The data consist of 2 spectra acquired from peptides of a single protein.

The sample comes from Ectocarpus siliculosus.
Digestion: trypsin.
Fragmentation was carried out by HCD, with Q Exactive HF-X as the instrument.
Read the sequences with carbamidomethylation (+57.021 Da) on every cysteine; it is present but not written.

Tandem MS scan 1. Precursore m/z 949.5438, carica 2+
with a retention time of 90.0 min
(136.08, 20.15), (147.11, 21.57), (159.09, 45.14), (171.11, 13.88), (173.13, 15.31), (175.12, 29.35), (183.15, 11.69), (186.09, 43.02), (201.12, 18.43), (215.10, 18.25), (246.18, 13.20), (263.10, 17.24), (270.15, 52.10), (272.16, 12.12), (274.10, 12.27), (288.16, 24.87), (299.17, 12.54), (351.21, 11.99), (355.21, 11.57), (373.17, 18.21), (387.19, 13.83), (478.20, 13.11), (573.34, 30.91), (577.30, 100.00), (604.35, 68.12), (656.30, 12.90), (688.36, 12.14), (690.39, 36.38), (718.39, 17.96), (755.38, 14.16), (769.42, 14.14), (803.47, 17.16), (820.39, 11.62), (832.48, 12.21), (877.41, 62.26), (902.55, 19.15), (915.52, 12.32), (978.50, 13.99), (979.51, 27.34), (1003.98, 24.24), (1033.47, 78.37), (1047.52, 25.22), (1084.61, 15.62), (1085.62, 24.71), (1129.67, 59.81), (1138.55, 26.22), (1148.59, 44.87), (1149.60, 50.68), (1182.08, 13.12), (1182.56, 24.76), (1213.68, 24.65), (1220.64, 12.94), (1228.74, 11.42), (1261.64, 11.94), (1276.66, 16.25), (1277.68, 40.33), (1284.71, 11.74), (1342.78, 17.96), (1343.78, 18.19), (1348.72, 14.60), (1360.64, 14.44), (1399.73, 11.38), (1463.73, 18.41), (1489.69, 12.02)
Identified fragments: 147.11 -> y1, 186.09 -> b2, 299.17 -> b3, 351.21 -> y3, 577.30 -> y5, 690.39 -> y6, 769.42 -> b8, 803.47 -> y7, 902.55 -> y8, 979.51 -> b11-NH3, 1129.67 -> y11, 1228.74 -> y12, 1342.78 -> y13, 1343.78 -> y13 iso1
Candidates, best first:
1. GQLSGLNVGAVVILPEGFK - 0.99

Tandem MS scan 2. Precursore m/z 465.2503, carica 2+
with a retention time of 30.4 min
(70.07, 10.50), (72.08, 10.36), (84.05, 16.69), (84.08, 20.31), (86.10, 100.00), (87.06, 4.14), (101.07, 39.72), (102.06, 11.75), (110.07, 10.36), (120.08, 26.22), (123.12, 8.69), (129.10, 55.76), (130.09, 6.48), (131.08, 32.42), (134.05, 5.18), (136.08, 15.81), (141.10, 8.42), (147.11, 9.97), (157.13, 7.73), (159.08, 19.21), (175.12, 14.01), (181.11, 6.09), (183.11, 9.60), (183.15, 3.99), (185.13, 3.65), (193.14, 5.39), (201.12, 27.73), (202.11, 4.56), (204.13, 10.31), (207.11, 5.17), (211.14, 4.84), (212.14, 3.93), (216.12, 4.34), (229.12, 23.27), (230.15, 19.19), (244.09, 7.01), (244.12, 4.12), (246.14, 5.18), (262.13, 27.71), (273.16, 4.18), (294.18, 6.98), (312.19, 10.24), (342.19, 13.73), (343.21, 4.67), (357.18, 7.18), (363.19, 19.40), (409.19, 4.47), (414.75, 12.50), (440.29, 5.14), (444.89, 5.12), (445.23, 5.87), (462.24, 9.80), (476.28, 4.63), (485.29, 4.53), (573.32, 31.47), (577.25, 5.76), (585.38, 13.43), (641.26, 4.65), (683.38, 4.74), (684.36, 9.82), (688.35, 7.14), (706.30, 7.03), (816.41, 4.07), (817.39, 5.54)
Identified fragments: 70.07 -> imm P, 84.05 -> imm Q-NH3, 84.08 -> imm K-NH3, 86.10 -> imm L/I, 101.07 -> imm Q, 134.05 -> y1, 201.12 -> a2, 229.12 -> b2, 294.18 -> int PLT-H2O, 312.19 -> int PLT, 342.19 -> y6-H2O^2+, 357.18 -> b3, 363.19 -> y3, 440.29 -> int PLTK, 476.28 -> y4, 573.32 -> y5, 683.38 -> y6-H2O, 684.36 -> y6-NH3, 816.41 -> y7
Candidates, best first:
1. LDQPLTKD - 0.99

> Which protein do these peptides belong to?
Cytochrome f (petA, D1J7B1).

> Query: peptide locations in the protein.
GQLSGLNVGAVVILPEGFK (95-113), LDQPLTKD (253-260).

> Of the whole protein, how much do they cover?
Coverage = 27/315 residues = 9%.